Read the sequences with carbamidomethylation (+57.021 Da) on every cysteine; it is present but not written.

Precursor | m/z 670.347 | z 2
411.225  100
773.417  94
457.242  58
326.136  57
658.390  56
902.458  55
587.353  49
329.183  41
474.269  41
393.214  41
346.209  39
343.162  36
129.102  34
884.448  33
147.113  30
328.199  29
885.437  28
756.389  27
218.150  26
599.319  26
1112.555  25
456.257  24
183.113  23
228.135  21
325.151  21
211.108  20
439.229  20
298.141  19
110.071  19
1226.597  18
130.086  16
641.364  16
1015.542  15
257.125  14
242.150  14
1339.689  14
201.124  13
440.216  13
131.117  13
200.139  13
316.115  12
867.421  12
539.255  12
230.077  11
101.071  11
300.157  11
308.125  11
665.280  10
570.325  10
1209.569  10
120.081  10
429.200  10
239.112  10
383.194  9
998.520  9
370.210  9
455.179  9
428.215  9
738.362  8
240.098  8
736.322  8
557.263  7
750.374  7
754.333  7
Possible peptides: {"LND(-18.01)LEDALQQAK": 0.90}
Monoisotopic mass: 1338.6779 Da; Cleavages seen: 11 of 11; Organism: Homo sapiens; Precursor neutral mass: 1338.679 Da; Residues whose order the peaks leave open: none
Peaks accounted for:
- 147.11: y1
- 218.15: y2
- 346.21: y3
- 474.27: y4
- 587.35: y5
- 658.39: y6
- 773.42: y7
- 902.46: y8
- 1015.54: y9
- 1112.56: y10
- 1226.60: y11
- 228.14: b2
- 325.15: b3
- 129.10: y1-H2O
- 130.09: y1-NH3
- 201.12: y2-NH3
- 328.20: y3-H2O
- 329.18: y3-NH3
- 456.26: y4-H2O
- 457.24: y4-NH3
- 570.33: y5-NH3
- 641.36: y6-NH3
- 756.39: y7-NH3
- 884.45: y8-H2O
- 885.44: y8-NH3
- 998.52: y9-NH3
- 1209.57: y11-NH3
- 211.11: b2-NH3
- 308.13: b3-NH3
- 665.28: b6-NH3
- 736.32: b7-NH3
- 200.14: a2
- 1339.69: p
- 242.15: internal LQ
- 257.13: internal QQ
- 300.16: internal DAL
- 316.12: internal EDA
- 370.21: internal LQQ
- 428.22: internal DALQ
- 429.20: internal LEDA
- 455.18: internal D(-18.01)LED
- 101.07: Imm-Q

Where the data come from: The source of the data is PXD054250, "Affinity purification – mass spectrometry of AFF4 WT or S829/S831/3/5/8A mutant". Sampled organism(s): Homo sapiens. Sample conditions: strain: HEK293T; material: cells; treatment: insulin; dose: 100 nM; time: 30 min; extract: anti-FLAG immunoprecipitation. The digest was prepared with trypsin. The instrument used was Orbitrap Fusion Lumos. Note that fragments of known charge are reported as if singly charged.